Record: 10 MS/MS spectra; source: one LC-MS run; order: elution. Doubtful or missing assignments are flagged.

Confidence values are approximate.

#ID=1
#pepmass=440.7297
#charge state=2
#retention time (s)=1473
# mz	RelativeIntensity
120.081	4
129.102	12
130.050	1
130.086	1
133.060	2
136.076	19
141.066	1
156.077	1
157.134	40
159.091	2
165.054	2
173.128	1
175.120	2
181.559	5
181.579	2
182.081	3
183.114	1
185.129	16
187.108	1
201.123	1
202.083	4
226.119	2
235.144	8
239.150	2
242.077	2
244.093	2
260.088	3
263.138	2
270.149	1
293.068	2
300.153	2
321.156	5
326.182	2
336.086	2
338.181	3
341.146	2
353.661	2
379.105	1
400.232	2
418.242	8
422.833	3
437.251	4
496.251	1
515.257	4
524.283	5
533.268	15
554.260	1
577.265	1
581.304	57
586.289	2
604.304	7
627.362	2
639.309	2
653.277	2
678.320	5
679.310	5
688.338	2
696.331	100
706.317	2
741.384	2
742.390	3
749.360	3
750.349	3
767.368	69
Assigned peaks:
136.076 → Y immonium
157.134 → a2
182.081 → y1
185.129 → b2
187.108 → int. SV
242.077 → int. DGS-H2O
244.093 → int. ADG
260.088 → int. DGS
300.153 → b3
321.156 → y2-NH3
338.181 → y2
400.232 → int. GSVR
437.251 → y3
524.283 → y4
581.304 → y5
678.320 → y6-H2O
679.310 → y6-NH3
696.331 → y6
749.360 → y7-H2O
750.349 → y7-NH3
767.368 → y7
Likeliest peptide: LADGSVRY [99%]
Modified residues: none | Elemental formula: C38H61N11O13 | Precursor error: -0.2 ppm | Explained intensity: 74%

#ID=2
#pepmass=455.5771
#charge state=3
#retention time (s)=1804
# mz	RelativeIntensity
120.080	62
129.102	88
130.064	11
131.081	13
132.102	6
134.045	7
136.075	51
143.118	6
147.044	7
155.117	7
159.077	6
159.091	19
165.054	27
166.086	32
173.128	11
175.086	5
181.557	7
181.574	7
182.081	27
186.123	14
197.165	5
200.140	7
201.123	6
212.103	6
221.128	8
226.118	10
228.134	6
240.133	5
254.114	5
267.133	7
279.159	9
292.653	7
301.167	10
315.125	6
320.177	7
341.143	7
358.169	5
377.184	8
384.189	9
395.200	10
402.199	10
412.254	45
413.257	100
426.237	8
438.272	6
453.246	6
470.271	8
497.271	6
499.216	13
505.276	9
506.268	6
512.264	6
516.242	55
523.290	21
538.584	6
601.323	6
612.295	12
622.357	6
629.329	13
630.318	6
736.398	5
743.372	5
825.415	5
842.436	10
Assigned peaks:
120.080 → F immonium
131.081 → a2
159.077 → b2
166.086 → y1
267.133 → y2
377.184 → y3-H2O
384.189 → b4-H2O
395.200 → y3
402.199 → b4
470.271 → int. NVKQ
499.216 → b5-NH3
505.276 → y4-H2O
506.268 → y4-NH3
516.242 → b5
523.290 → y4
612.295 → b6-NH3
622.357 → y5
629.329 → b6
736.398 → y6
743.372 → b7
825.415 → b8-NH3
842.436 → b8
Likeliest peptide: SAKDNINVKQTF [99%]
Modified residues: none | Elemental formula: C59H97N17O20 | Precursor error: -0.1 ppm | Explained intensity: 35%

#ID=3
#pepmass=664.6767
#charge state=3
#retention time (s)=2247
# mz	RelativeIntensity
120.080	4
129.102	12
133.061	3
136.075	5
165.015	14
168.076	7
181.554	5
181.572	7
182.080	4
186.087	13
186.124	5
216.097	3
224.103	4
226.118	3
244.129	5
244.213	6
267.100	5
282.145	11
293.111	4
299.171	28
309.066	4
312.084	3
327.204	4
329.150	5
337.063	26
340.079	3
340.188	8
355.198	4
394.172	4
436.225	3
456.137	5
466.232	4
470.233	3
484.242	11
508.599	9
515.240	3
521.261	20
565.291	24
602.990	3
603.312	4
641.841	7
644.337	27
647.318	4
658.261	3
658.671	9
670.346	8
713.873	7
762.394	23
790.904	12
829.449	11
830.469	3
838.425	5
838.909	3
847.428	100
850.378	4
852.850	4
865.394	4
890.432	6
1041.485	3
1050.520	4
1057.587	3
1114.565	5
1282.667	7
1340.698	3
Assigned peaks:
168.076 → b2-H2O
186.087 → b2
186.124 → int. GK
226.118 → int. GPA
282.145 → b3-NH3
299.171 → b3
565.291 → y18 3+
641.841 → y13 2+
644.337 → y6
658.671 → p-H2O 3+
670.346 → y14 2+
713.873 → y15 2+
762.394 → y16 2+
790.904 → y17 2+
829.449 → y8
838.425 → y18-H2O 2+
838.909 → y18-NH3 2+
847.428 → y18 2+
1114.565 → y11
1282.667 → y13
Likeliest peptide: QGLP[Oxidation]GPSGPAGEVGKP[Oxidation]GERGL [75%]

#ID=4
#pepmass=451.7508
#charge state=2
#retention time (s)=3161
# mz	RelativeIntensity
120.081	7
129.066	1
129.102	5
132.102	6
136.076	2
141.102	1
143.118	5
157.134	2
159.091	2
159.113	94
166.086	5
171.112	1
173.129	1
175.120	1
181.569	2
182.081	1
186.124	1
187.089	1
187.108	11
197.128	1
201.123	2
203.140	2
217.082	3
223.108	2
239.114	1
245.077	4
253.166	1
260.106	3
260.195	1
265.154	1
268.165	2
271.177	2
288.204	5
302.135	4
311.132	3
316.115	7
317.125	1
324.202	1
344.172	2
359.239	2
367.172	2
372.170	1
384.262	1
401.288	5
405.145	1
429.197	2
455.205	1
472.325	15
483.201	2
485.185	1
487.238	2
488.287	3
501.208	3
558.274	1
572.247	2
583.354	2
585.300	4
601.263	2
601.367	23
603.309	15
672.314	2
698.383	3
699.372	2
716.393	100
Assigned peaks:
132.102 → y1
159.113 → a2
187.108 → b2
217.082 → int. DE-CO
245.077 → int. DE
271.177 → y2-NH3
288.204 → y2
302.135 → b3
316.115 → int. DEA
384.262 → y3-NH3
401.288 → y3
429.197 → int. DEAL
472.325 → y4
583.354 → y5-H2O
601.367 → y5
698.383 → y6-H2O
699.372 → y6-NH3
716.393 → y6
Likeliest peptide: SVDEALRL [99%]
Modified residues: none | Elemental formula: C38H67N11O14 | Precursor error: +0.2 ppm | Explained intensity: 73% | Protein match: Peroxiredoxin-2 (PRDX2, P32119)

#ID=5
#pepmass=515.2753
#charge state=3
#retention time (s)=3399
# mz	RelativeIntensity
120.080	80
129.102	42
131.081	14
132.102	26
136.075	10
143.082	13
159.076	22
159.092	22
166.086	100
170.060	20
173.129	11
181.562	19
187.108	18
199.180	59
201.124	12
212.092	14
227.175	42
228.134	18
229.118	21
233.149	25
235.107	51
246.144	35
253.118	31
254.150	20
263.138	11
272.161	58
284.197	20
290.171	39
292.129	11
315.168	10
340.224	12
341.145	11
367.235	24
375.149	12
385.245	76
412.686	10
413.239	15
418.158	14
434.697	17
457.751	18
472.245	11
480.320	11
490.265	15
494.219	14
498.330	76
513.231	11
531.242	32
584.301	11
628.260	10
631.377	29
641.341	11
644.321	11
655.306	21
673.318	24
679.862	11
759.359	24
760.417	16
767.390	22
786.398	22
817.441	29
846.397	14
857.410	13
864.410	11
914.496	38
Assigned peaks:
132.102 → y1
159.092 → W immonium
233.149 → y2
457.751 → y8 2+
631.377 → y5
760.417 → y6
817.441 → y7
914.496 → y8
Likeliest peptide: WSKVEPGELRETL [90%]
Modified residues: none | Elemental formula: C69H110N18O22 | Precursor error: -0.1 ppm | Explained intensity: 13% | Protein match: Hyaluronan and proteoglycan link protein 2 (HAPLN2, Q9GZV7)

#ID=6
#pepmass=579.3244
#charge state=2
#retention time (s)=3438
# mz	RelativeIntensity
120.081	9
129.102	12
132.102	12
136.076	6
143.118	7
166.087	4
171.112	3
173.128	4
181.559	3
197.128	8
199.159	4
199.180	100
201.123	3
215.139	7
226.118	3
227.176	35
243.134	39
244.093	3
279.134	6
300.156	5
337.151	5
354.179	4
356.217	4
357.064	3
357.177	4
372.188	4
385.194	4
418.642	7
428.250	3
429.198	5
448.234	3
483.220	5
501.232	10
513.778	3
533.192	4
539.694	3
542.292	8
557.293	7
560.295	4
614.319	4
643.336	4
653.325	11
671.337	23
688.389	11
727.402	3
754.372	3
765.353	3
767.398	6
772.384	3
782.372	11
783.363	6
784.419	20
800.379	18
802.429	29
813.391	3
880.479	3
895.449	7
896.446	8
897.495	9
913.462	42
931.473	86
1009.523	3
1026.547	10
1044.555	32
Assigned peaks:
132.102 → y1
143.118 → int. GL-CO
171.112 → int. GL
199.180 → a2
227.176 → b2
243.134 → y2-H2O
244.093 → int. EN
300.156 → int. EGL
354.179 → int. ENK-H2O
356.217 → b3
357.177 → int. LEN
372.188 → int. ENK
428.250 → int. KEGL
429.198 → int. EGLE
501.232 → int. ENKE
513.778 → b9 2+
560.295 → y5
688.389 → y6
727.402 → b6
767.398 → b7-NH3
784.419 → b7
802.429 → y7
880.479 → b8-NH3
913.462 → y8-H2O
931.473 → y8
1009.523 → b9-NH3
1026.547 → b9
1044.555 → y9
Likeliest peptide: ILENKEGLEL [80%]; or LENKEGLELL [15%]
Different peptides fit this precursor.

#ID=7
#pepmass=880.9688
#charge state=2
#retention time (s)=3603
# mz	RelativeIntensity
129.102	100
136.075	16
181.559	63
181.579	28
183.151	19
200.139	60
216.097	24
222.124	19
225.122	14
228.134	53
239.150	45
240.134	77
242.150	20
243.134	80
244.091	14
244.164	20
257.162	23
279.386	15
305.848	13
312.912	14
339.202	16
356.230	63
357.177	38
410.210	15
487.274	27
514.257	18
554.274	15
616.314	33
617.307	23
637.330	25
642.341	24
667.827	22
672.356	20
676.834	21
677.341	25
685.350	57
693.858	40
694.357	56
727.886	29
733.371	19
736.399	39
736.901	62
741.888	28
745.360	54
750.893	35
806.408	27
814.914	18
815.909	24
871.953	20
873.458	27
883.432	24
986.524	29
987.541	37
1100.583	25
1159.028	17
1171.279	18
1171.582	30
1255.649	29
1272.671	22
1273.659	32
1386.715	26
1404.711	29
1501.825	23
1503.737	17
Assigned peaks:
200.139 → int. QV-CO
216.097 → int. TN
228.134 → int. QV
239.150 → b2-H2O
240.134 → b2-NH3
243.134 → y2-H2O
257.162 → b2
339.202 → b3-NH3
356.230 → b3
357.177 → int. NIE
487.274 → b4
616.314 → b5
637.330 → y11 2+
642.341 → y6-H2O
685.350 → b12-NH3 2+
693.858 → b12 2+
694.357 → b12 2+ 13C
741.888 → b13-NH3 2+
745.360 → b6
806.408 → b14-NH3 2+
814.914 → b14 2+
871.953 → p-NH3 2+
873.458 → b7
986.524 → b8
1100.583 → b9
1255.649 → b11-NH3
1272.671 → b11
1273.659 → y11
1386.715 → b12
1404.711 → y12
Likeliest peptide: KQVMEEKLNATNIEL with an M+1 precursor [99%]
Modified residues: none | Elemental formula: C75H130N20O26S | Explained intensity: 56% | Protein match: Proteasome subunit alpha type-5 (PSMA5, P28066)

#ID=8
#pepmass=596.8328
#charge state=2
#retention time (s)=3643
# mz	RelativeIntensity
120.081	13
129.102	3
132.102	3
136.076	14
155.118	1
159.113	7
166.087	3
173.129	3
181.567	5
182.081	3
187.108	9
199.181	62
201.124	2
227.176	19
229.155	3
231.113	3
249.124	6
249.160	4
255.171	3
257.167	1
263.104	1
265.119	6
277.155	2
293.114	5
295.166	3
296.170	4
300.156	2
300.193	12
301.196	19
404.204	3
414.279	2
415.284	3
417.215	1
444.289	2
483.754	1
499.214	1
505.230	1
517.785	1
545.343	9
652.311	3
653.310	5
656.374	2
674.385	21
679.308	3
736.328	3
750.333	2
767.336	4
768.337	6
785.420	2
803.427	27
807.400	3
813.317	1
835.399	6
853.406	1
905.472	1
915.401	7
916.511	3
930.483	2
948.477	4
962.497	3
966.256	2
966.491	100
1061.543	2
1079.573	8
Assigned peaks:
132.102 → y1
136.076 → Y immonium
199.181 → a2
227.176 → b2
249.160 → int. IY-CO
265.119 → int. YE-CO
277.155 → int. IY
293.114 → int. YE
444.289 → y4
483.754 → y8 2+
545.343 → y5
656.374 → y6-H2O
674.385 → y6
785.420 → y7-H2O
803.427 → y7
905.472 → b7
948.477 → y8-H2O
962.497 → b8
966.491 → y8
1079.573 → y9
Likeliest peptide: LIYEETRGVL [99%]
Modified residues: none | Elemental formula: C54H89N13O17 | Precursor error: +0.9 ppm | Explained intensity: 63% | Protein match: Histone H4 (H4C1, P62805)

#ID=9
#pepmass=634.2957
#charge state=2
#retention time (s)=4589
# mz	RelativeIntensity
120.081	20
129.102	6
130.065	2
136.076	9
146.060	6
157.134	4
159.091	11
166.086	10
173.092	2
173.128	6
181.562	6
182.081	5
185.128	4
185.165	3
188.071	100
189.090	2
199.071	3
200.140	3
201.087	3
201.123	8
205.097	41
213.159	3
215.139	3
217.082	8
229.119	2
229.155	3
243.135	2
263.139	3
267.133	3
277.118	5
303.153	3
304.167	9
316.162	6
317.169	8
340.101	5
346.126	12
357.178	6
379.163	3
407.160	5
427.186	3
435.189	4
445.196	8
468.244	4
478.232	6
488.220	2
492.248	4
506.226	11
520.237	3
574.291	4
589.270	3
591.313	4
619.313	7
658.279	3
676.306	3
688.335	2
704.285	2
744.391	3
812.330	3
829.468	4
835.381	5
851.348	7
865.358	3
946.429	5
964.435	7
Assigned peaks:
136.076 → Y immonium
157.134 → a2
159.091 → W immonium
185.128 → b2
205.097 → y1
304.167 → y2
346.126 → int. SEE
357.178 → b4
407.160 → int. AGDY
435.189 → int. GDYV
445.196 → int. VSEE
492.248 → a5
520.237 → b5
591.313 → a6
619.313 → b6
688.335 → b7-H2O
835.381 → b8
946.429 → b9-H2O
964.435 → b9
Likeliest peptide: IAGDYVSEEVW [99%]
Modified residues: none | Elemental formula: C58H82N12O20 | Precursor error: +0.0 ppm | Explained intensity: 33%

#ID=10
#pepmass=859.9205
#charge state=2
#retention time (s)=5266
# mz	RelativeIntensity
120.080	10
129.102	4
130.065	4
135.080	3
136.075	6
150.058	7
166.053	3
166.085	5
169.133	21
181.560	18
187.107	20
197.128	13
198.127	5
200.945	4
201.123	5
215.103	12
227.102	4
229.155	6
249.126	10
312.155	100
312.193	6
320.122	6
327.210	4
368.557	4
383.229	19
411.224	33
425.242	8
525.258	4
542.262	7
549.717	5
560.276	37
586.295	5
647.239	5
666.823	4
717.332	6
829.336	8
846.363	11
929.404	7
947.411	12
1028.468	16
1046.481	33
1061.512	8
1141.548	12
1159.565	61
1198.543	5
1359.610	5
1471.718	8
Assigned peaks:
150.058 → y1
249.126 → y2
312.155 → int. PVD
411.224 → int. PVDV
425.242 → int. IPVD
542.262 → y5-H2O
560.276 → y5
829.336 → b8-NH3
846.363 → b8
929.404 → b9-H2O
947.411 → b9
1028.468 → b10-H2O
1046.481 → b10
1141.548 → b11-H2O
1159.565 → b11
Likeliest peptide: AKGAEEMETVIPVDVM [99%]
Modified residues: none | Elemental formula: C73H123N17O26S2 | Precursor error: -0.1 ppm | Explained intensity: 60% | Protein match: Parkinson disease protein 7 (PARK7, Q99497)

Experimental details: The sample was taken from Homo sapiens. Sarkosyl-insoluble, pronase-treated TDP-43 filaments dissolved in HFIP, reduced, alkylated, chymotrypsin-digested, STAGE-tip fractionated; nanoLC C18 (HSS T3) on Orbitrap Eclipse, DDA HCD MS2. Proteolytic enzyme: chymotrypsin. Run on Orbitrap Eclipse, fragmented with HCD.